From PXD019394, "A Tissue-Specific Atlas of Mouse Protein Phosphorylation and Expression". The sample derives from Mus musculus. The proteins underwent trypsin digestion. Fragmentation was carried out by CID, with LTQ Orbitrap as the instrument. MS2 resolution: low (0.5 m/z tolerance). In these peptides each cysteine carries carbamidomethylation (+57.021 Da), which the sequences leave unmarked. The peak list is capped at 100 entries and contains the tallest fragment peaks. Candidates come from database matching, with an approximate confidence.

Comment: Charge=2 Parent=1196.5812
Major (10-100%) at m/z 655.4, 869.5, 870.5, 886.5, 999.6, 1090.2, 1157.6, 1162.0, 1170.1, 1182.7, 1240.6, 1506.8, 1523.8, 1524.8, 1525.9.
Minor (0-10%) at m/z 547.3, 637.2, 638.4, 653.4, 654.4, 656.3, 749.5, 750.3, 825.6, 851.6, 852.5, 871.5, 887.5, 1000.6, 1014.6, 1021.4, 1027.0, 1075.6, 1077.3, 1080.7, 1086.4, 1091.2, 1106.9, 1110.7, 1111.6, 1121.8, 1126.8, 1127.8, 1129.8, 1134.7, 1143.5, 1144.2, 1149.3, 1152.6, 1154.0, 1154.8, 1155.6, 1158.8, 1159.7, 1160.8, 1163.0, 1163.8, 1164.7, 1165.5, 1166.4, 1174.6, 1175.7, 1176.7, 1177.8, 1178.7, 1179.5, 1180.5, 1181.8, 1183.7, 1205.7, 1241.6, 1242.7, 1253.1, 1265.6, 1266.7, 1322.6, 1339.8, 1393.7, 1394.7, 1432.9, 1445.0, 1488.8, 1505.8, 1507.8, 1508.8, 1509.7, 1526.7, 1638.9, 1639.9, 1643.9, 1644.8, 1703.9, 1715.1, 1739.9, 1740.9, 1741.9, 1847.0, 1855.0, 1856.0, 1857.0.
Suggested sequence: TLHWDTDPSVLQLHSDSDLGR (99%)
Calculated mass: 2391.1455 Da
Intensity explained: 50%
Backbone bonds with an ion: 11 of 20
From protein: Cytoplasmic dynein 1 intermediate chain 2 (Dync1i2, D6Q0F5)
Protein positions: 130-150
Species: Mus musculus
Residues the ladder does not order: T1-W4, P8-S9, S15-D16, S17-R21
Fragment ions:
547.3  y5
749.5  y7
886.5  y8
999.6  y9
1240.6  y11
1339.8  y12
1523.8  y14
1638.9  y15
1739.9  y16
1855.0  y17
653.4  b5
869.5  b7
1152.6  b10
1265.6  b11
1393.7  b12
1506.8  b13
1643.9  b14
1505.8  y14-H2O
1488.8  b13-H2O
750.3  y7 isotope
870.5  b7 isotope
887.5  y8 isotope
1000.6  y9 isotope
1241.6  y11 isotope
1266.7  b11 isotope
1394.7  b12 isotope
1507.8  b13 isotope
1524.8  y14 isotope
1639.9  y15 isotope
1644.8  b14 isotope
1740.9  y16 isotope